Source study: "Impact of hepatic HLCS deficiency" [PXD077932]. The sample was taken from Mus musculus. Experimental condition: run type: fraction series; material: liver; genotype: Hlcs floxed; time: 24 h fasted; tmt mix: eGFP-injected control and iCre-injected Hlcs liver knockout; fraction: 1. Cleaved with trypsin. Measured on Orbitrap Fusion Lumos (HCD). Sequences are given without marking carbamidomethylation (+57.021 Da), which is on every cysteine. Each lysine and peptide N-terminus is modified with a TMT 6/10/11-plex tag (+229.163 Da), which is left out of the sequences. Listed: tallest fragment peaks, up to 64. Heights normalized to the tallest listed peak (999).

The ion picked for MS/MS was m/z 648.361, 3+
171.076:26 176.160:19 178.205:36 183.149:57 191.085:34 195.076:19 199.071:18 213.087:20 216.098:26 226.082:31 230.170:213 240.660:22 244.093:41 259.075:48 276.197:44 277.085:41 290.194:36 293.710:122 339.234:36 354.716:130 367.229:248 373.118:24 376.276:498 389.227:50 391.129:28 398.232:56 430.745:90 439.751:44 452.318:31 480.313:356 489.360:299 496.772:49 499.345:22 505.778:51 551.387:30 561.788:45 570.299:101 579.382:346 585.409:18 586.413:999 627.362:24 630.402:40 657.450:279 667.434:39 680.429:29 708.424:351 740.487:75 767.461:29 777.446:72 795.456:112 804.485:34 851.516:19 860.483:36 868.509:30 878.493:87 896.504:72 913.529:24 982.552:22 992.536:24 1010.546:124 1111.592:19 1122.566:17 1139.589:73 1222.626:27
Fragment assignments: 376.276 is y1, 489.360 is y2, 586.413 is y3, 293.710 is y3++, 657.450 is y4, 804.485 is y5, 367.229 is b1, 480.313 is b2, 240.660 is b2++, 579.382 is b3, 290.194 is b3++, 708.424 is b4, 354.716 is b4++, 795.456 is b5, 398.232 is b5++, 896.504 is b6, 1010.546 is b7, 505.778 is b7++, 1139.589 is b8, 570.299 is b8++, 740.487 is y5-CH4SO, 777.446 is b5-H2O, 389.227 is b5-H2O++, 878.493 is b6-H2O, 439.751 is b6-H2O++, 992.536 is b7-H2O, 496.772 is b7-H2O++, 1122.566 is b8-NH3, 561.788 is b8-NH3++, 1222.626 is b9-CH4SO, 339.234 is a1, 452.318 is a2, 551.387 is a3, 680.429 is a4, 767.461 is a5, 868.509 is a6, 982.552 is a7, 1111.592 is a8, 216.098 is int. TN, 226.082 is int. NE-H2O, 244.093 is int. NE, 259.075 is int. EM(+15.99)-H2O, 277.085 is int. EM(+15.99), 373.118 is int. NEM(+15.99)-H2O, 391.129 is int. NEM(+15.99), 230.170 is intact tag
Top hit: HLVESTNEM(+15.99)APLK (confidence 99%)
Formula: C79[13C]8H145N19[15N]2O26S
Theoretical neutral mass: 1942.0599 Da
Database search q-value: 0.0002
From protein: UDP-glucose:glycoprotein glucosyltransferase 1 (Uggt1, Q6P5E4)
Location: 307-319
Species: Mus musculus
Precursor neutral mass: 1942.061 Da
Residues the ladder does not order: none